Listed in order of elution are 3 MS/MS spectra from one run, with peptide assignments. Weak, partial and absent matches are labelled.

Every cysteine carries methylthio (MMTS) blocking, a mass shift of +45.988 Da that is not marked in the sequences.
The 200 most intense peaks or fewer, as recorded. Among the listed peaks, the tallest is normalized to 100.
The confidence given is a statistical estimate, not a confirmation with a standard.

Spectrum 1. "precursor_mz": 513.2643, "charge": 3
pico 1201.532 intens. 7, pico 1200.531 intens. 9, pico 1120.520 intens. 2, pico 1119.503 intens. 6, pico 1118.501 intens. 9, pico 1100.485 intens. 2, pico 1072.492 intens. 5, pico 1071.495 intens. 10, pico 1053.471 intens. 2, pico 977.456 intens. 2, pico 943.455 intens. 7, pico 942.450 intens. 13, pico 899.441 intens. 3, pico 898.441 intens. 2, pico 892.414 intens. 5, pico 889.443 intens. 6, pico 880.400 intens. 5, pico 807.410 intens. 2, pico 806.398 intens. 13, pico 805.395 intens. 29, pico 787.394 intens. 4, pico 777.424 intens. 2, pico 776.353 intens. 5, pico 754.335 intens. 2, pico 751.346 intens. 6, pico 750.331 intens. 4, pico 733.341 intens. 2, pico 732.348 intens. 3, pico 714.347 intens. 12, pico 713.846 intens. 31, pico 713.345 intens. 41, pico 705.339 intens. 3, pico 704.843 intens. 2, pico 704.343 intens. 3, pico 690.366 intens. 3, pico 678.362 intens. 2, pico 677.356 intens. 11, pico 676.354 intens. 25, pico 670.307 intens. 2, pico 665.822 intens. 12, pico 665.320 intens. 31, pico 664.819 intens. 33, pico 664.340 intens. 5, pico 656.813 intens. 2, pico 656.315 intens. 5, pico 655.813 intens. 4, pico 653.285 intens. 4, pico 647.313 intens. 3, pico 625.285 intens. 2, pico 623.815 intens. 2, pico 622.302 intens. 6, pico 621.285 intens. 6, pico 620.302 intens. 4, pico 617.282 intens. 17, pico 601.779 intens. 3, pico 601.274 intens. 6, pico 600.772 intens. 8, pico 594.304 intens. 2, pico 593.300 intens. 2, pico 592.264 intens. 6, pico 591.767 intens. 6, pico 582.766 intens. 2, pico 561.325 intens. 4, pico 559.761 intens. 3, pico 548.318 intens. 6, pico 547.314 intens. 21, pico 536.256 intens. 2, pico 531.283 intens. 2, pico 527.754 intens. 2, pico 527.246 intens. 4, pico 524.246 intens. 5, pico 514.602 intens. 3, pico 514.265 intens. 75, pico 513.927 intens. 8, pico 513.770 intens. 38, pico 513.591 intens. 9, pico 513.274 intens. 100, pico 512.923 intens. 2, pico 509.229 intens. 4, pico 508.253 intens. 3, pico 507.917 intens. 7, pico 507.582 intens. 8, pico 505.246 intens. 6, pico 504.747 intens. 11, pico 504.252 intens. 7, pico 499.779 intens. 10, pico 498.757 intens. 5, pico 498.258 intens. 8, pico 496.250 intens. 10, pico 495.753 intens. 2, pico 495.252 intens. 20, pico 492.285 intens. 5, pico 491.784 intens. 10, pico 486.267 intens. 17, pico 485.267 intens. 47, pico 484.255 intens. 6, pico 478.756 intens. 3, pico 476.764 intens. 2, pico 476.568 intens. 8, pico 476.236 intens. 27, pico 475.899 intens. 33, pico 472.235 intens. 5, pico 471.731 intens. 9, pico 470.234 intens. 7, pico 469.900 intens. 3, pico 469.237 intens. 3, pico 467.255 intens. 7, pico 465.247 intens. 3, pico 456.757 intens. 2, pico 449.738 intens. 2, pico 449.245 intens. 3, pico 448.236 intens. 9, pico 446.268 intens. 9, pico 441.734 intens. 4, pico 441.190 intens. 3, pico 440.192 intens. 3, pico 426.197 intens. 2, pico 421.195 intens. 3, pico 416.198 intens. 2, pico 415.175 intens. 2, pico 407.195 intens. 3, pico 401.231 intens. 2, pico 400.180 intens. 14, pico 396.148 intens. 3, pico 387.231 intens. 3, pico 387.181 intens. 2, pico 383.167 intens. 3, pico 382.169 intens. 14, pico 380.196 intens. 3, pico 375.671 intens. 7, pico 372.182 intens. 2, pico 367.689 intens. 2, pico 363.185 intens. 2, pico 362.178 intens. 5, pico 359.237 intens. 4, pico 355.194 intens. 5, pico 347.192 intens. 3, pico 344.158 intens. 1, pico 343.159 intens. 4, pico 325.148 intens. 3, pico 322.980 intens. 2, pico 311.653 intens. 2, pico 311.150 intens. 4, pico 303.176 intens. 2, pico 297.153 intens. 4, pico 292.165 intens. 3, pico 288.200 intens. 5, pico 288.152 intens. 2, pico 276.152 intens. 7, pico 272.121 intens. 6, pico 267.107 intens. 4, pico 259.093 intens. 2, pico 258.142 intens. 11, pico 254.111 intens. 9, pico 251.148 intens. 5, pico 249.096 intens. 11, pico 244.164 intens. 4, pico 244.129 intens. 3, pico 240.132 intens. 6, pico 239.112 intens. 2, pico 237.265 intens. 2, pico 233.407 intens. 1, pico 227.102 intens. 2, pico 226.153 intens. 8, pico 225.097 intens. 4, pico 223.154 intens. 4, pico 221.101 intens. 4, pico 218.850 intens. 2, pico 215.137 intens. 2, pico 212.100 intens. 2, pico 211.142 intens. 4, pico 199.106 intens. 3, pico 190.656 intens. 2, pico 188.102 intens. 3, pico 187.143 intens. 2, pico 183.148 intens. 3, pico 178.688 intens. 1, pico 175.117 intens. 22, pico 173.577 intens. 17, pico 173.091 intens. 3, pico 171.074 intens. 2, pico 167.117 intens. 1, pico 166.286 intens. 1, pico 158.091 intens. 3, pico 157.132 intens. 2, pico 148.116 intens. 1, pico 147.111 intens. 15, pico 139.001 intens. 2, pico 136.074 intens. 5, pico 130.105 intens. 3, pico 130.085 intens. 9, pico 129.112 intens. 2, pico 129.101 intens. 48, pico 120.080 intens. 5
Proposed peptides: {"KYKPESDELTAEK": 0.90}
Neutral mass: 1536.771 Da
Cleavage: one end was not made by the enzyme
Fragment ions:
m/z 129.101: y_1-H2O
m/z 130.085: y_1-NH3
m/z 130.105: y_1-H2O M+1
m/z 136.074: immonium Y
m/z 147.111: y_1
m/z 148.116: y_1 M+1
m/z 258.142: y_2-H2O
m/z 276.152: y_2
m/z 292.165: b_2
m/z 347.192: y_3
m/z 416.198: b_7-NH3²⁺
m/z 448.236: y_4
m/z 507.582: prec-NH3³⁺
m/z 507.917: prec-NH3³⁺ M+1
m/z 508.253: prec-NH3³⁺ M+2
m/z 559.761: y_10²⁺
m/z 561.325: y_5
m/z 623.815: y_11²⁺
m/z 690.366: y_6
m/z 705.339: y_12²⁺
m/z 787.394: y_7-H2O
m/z 805.395: y_7
m/z 806.398: y_7 M+1
m/z 892.414: y_8
m/z 977.456: b_8
m/z 1100.485: y_10-H2O
m/z 1118.501: y_10
m/z 1119.503: y_10 M+1

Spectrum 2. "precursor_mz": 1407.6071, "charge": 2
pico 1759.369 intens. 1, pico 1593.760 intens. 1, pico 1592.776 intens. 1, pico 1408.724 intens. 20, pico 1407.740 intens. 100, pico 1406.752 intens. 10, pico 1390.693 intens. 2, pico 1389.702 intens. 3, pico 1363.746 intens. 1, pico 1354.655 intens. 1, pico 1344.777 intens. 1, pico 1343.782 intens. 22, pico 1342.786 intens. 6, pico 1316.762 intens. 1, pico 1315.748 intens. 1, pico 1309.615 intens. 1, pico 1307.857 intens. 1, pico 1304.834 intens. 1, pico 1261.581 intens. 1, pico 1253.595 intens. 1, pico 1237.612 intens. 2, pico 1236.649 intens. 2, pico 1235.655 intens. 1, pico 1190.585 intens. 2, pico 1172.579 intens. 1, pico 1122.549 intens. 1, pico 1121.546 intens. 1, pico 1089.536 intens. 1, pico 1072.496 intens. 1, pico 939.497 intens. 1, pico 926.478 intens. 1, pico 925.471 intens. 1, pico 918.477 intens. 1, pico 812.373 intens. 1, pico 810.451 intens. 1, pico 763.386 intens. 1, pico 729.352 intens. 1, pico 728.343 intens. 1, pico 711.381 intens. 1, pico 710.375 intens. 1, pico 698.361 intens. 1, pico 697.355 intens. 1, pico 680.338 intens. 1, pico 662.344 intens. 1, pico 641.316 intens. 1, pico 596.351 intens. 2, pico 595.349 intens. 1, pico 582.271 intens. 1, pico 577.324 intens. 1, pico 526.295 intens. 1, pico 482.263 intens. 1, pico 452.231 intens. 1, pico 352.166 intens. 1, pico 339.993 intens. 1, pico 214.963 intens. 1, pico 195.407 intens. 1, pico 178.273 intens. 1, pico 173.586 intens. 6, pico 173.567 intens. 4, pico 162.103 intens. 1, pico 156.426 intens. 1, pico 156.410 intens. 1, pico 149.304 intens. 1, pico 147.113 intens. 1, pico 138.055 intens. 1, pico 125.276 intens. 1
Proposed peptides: {"TTDEGTSNNGENPAATMTEQGEDITTK with an M+2 precursor": 0.55}
Neutral mass: 2813.200 Da (M+2 peak)
Fragment ions:
m/z 147.113: y_1
m/z 577.324: y_5
m/z 763.386: y_7
m/z 1121.546: y_10
m/z 1122.549: y_10 M+1
m/z 1592.776: y_15

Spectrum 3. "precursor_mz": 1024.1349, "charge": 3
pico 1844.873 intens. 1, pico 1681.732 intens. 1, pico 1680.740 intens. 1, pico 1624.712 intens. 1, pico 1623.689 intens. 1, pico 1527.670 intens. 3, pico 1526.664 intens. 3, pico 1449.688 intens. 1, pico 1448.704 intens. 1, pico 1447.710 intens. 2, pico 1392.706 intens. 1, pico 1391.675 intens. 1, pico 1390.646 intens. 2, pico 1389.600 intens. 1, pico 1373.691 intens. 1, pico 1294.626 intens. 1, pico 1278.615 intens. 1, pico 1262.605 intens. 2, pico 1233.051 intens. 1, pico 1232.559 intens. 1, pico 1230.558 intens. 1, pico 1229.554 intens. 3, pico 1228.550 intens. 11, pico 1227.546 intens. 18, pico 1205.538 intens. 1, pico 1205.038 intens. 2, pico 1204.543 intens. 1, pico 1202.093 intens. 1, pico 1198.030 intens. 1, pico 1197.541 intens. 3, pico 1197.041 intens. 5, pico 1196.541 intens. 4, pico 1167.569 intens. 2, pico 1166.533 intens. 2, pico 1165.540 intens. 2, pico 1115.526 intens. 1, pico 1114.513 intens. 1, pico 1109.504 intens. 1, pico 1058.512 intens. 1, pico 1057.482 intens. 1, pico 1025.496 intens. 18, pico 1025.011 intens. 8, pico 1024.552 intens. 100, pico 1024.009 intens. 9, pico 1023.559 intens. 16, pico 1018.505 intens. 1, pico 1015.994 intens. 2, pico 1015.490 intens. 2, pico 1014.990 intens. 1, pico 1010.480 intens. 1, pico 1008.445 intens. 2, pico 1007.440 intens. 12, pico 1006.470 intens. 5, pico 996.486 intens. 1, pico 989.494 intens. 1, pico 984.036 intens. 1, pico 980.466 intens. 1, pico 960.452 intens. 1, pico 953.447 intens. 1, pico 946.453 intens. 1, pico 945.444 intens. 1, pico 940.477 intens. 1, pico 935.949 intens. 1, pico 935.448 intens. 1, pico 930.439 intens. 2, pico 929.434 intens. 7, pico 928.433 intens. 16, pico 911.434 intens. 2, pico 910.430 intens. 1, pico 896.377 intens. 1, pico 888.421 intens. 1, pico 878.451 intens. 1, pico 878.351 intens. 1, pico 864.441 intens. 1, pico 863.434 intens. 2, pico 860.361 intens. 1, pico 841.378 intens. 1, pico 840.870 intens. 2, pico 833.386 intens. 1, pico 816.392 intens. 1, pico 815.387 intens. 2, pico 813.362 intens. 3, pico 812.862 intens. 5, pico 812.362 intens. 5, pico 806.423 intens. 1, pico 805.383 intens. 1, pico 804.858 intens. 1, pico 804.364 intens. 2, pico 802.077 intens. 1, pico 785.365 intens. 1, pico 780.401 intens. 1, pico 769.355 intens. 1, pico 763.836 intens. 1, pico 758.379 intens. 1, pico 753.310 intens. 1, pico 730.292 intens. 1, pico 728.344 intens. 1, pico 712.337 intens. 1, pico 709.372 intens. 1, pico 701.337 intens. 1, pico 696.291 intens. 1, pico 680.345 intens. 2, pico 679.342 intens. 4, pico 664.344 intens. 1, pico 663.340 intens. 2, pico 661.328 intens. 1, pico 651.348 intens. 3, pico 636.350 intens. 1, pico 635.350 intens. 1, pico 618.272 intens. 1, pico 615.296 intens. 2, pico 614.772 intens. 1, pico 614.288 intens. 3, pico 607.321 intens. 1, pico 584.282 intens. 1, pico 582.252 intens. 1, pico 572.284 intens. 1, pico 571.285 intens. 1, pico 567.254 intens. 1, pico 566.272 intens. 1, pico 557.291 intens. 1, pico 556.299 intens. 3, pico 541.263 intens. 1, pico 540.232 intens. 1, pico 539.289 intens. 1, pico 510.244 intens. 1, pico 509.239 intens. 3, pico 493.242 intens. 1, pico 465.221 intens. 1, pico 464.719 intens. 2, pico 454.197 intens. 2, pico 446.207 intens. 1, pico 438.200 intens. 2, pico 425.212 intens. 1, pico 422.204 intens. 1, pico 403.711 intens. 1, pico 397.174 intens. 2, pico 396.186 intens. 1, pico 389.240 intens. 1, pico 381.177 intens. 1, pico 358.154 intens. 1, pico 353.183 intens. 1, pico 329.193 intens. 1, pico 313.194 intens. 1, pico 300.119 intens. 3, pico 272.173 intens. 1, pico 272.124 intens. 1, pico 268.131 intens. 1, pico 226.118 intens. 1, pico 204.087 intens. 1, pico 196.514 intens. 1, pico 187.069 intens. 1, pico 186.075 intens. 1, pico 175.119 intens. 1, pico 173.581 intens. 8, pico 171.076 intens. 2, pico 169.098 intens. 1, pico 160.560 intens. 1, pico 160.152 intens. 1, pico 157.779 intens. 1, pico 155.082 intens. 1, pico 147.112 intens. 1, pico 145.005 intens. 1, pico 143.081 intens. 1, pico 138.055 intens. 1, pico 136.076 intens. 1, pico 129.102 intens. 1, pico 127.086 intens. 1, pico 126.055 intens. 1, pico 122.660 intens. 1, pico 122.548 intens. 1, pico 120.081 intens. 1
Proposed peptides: {"GLP[Oxidation]GPP[Oxidation]GAPGPQGFQGPP[Oxidation]GEP[Oxidation]GEP[Oxidation]GGSGPMGPR": 0.35}
Neutral mass: 3069.383 Da
Fragment ions:
m/z 120.081: immonium F
m/z 175.119: y_1
m/z 226.118: int GAP
m/z 268.131: int P[Oxidation]GP
m/z 272.173: y_2
m/z 300.119: int P[Oxidation]GE
m/z 329.193: y_3
m/z 381.177: int P[Oxidation]GPP[Oxidation]
m/z 396.186: int QGPP[Oxidation]
m/z 397.174: int PP[Oxidation]GE
m/z 438.200: int P[Oxidation]GPP[Oxidation]G
m/z 464.719: y_10²⁺
m/z 465.221: y_10²⁺ M+1
m/z 493.242: int PP[Oxidation]GAPG
m/z 509.239: int P[Oxidation]GPP[Oxidation]GA
m/z 510.244: int P[Oxidation]GPP[Oxidation]GA M+1
m/z 557.291: y_5
m/z 584.282: int PGPQGF
m/z 614.288: y_13²⁺
m/z 651.348: a_8
m/z 661.328: b_8-H2O
m/z 679.342: b_8
m/z 680.345: b_8 M+1
m/z 701.337: y_7
m/z 758.379: b_9-H2O
m/z 763.836: y_16²⁺
m/z 812.362: y_17²⁺
m/z 812.862: y_17²⁺ M+1
m/z 813.362: y_17²⁺ M+2
m/z 815.387: y_9
m/z 816.392: y_9 M+1
m/z 840.870: y_18²⁺
m/z 841.378: y_18²⁺ M+1
m/z 896.377: y_19-NH3²⁺
m/z 910.430: y_10-H2O
m/z 928.433: y_10
m/z 929.434: y_10 M+1
m/z 930.439: y_10 M+2
m/z 1057.482: y_11
m/z 1058.512: b_12
m/z 1114.513: y_12
m/z 1196.541: y_25²⁺
m/z 1197.041: y_25²⁺ M+1
m/z 1197.541: y_25²⁺ M+2
m/z 1227.546: y_13
m/z 1228.550: y_13 M+1
m/z 1229.554: y_13 M+2
m/z 1230.558: y_13 M+3
m/z 1262.605: b_14
m/z 1447.710: b_16
m/z 1448.704: b_16 M+1
m/z 1526.664: y_16
m/z 1527.670: y_16 M+1
m/z 1623.689: y_17
m/z 1680.740: y_18
m/z 1681.732: y_18 M+1

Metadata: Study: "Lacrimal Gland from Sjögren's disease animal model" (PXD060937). organism=Mus musculus. Proteins were subjected to digestion with trypsin. How were the spectra acquired? On Orbitrap Fusion ETD, using HCD.